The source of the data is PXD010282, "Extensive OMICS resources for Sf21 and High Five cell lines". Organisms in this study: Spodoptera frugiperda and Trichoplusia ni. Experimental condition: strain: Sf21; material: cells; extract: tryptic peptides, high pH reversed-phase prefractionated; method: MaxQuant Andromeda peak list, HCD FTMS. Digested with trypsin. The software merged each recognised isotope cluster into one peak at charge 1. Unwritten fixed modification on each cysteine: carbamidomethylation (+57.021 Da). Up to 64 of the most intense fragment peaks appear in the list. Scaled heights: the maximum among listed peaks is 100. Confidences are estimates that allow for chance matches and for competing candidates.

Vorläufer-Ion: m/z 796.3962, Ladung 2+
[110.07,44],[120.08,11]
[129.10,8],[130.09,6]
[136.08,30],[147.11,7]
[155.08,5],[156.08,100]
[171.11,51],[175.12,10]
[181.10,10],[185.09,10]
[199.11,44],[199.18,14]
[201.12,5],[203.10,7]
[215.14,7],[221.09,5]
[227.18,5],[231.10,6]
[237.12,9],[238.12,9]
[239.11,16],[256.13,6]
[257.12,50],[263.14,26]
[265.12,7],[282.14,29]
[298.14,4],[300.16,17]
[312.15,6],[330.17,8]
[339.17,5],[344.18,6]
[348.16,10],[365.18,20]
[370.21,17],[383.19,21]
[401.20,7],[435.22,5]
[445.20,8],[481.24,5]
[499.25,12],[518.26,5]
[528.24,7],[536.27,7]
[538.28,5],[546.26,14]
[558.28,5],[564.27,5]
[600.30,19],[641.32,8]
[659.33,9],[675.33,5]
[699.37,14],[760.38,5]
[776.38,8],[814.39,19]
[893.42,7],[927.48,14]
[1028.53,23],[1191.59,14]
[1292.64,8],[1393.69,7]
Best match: TPTTYTLDVTELTH
Certainty: high
Modifications: none | Formula: C70H110N16O26 | Mass error: +0.1 ppm | Backbone bonds with an ion: 12 of 13 | Termini: one end was not made by the enzyme
Ion assignments: [(156.08, "y1"), (171.11, "a2"), (257.12, "y2"), (199.11, "b2"), (110.07, "immonium H"), (136.08, "immonium Y"), (282.14, "b3-18"), (1028.53, "y9"), (383.19, "b4-18"), (814.39, "y7"), (600.30, "y5"), (300.16, "b3"), (370.21, "y3"), (239.11, "y2-18"), (927.48, "y8"), (546.26, "b5-18"), (1191.59, "y10"), (699.37, "y6"), (499.25, "y4"), (181.10, "b2-18"), (185.09, "TT-18 internal"), (237.12, "TY-28 internal"), (1292.64, "y11"), (330.17, "TLD internal"), (265.12, "TY internal"), (215.14, "TL internal"), (1393.69, "y12"), (401.20, "b4"), (536.27, "a5"), (893.42, "b8"), (203.10, "TT internal"), (231.10, "TE internal"), (312.15, "TLD-18 internal"), (344.18, "TEL internal"), (201.12, "VT internal"), (481.24, "y4-18"), (564.27, "b5"), (760.38, "b7-18")]